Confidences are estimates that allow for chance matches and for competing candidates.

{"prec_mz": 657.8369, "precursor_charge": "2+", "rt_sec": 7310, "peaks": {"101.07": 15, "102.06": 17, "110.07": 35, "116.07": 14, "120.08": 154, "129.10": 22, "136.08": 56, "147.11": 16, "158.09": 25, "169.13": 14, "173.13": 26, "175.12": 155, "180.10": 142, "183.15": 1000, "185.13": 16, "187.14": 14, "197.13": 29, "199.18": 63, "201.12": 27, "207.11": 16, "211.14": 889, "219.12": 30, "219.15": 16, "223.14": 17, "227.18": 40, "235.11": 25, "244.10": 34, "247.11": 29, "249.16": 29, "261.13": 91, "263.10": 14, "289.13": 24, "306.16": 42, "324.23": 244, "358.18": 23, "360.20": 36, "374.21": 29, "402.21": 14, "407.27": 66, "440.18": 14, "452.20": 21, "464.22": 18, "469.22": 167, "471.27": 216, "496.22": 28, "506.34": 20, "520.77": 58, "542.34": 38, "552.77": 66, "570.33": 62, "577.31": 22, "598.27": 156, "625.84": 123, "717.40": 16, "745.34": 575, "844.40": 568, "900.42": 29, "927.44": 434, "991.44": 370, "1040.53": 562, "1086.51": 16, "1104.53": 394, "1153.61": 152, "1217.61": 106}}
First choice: PLLM(ox)VFEYMR (0.99)
Mods: oxidation on M4
Theoretical neutral mass: 1313.6512 Da
Precursor error: +6.1 ppm
Share of listed intensity explained: 92%
Organism: Homo sapiens
Observed mass: 1313.659 Da
Order not fixed by the main ion series: none
Peaks accounted for: immonium E = 102.06; immonium F = 120.08; immonium Y = 136.08; y1-17 = 158.09; y1 = 175.12; a2 = 183.15; int. LL-28 = 199.18; b2 = 211.14; int. M(ox)V-28 = 219.12; int. LL = 227.18; int. M(ox)V = 247.11; int. LM(ox) = 261.13; y2-17 = 289.13; y2 = 306.16; b3 = 324.23; int. LM(ox)V = 360.20; int. LLM(ox) = 374.21; b4-64 = 407.27; int. FEY = 440.18; y3-17 = 452.20; y7-64^2 = 464.22; y3 = 469.22; b4 = 471.27; y7^2 = 496.22; b5-64 = 506.34; y8-64^2 = 520.77; a5 = 542.34; y8^2 = 552.77; b5 = 570.33; y4 = 598.27; prec-64^2 = 625.84; b6 = 717.40; y5 = 745.34; y6 = 844.40; y7-64 = 927.44; y7 = 991.44; y8-64 = 1040.53; y8-18 = 1086.51; y8 = 1104.53; y9-64 = 1153.61; y9 = 1217.61

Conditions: The sample derives from Homo sapiens. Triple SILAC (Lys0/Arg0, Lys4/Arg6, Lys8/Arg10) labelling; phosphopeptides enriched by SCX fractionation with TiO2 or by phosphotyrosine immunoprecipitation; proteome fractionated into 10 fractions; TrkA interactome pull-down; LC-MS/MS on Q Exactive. Sample details: strain: SH-SY5Y; material: cells; genotype: tetracycline-inducible TrkA expression, induced; treatment: NGF, unstimulated control (SILAC mix); method: Q Exactive, triple SILAC labelling; extract: TrkA interactome pull-down; silac time points: 0, 5, 10 min. The digestion used trypsin. Spectra were acquired by HCD fragmentation.